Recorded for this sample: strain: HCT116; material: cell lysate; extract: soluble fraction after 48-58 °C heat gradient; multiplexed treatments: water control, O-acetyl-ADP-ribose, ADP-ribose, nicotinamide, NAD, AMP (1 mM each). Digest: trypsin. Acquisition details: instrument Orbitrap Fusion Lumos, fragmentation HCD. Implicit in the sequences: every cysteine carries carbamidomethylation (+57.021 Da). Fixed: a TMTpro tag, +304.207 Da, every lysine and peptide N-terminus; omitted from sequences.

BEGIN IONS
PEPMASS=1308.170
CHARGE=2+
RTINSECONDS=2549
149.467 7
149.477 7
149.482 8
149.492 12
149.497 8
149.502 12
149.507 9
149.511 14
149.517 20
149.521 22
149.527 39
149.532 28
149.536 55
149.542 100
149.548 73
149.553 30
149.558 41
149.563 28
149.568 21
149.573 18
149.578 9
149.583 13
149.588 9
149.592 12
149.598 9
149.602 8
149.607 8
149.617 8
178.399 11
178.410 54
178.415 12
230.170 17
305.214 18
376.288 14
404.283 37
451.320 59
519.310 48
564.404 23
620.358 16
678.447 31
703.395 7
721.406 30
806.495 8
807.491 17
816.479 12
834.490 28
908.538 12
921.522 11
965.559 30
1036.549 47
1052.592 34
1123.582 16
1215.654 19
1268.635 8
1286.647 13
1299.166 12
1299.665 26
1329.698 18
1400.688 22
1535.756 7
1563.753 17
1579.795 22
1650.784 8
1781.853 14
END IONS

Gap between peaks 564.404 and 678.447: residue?
For a gap of 114.043, the match is asparagine (N), with residue mass 114.043.

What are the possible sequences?
VDTTLSDSYNYSGTENLK (0.99)

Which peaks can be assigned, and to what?
305.214 [cleaved tag]; 376.288 [a1]; 404.283 [b1]; 451.320 [y1]; 519.310 [b2]; 564.404 [y2]; 620.358 [b3]; 678.447 [y3]; 703.395 [b4-18]; 721.406 [b4]; 806.495 [a5]; 807.491 [y4]; 816.479 [b5-18]; 834.490 [b5]; 908.538 [y5]; 921.522 [b6]; 965.559 [y6]; 1036.549 [b7]; 1052.592 [y7]; 1123.582 [b8]; 1215.654 [y8]; 1268.635 [b9-18]; 1286.647 [b9]; 1299.166 [prec-18(2+)]; 1299.665 [prec-17(2+)]; 1329.698 [y9]; 1400.688 [b10]; 1535.756 [a11]; 1563.753 [b11]; 1579.795 [y11]; 1650.784 [b12]; 1781.853 [y13]

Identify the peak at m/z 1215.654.
The ion y8 gives the peak at m/z 1215.654; it corresponds to the last 8 residues (YSGTENLK), charge 1+.

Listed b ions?
b1, b2, b3, b4, b5, b6, b7, b8, b9, b10, b11 and b12.